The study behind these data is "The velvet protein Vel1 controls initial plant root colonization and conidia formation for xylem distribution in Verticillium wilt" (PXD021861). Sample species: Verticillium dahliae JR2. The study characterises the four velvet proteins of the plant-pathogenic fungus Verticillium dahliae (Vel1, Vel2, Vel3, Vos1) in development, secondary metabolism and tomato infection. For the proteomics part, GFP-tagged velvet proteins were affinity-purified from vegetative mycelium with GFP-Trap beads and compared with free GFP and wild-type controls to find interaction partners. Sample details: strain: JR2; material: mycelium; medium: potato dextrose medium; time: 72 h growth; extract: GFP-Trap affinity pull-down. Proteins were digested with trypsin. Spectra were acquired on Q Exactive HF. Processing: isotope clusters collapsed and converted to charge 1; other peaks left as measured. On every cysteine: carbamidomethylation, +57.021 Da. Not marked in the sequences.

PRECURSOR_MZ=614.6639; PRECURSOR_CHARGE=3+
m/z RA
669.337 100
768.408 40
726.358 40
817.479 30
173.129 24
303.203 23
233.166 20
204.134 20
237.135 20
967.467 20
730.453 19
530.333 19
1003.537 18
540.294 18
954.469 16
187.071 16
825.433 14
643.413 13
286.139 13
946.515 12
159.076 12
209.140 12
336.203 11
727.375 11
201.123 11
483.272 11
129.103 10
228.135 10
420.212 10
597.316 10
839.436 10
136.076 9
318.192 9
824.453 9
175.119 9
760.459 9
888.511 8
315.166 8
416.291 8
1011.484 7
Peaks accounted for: none made
Sequence: unknown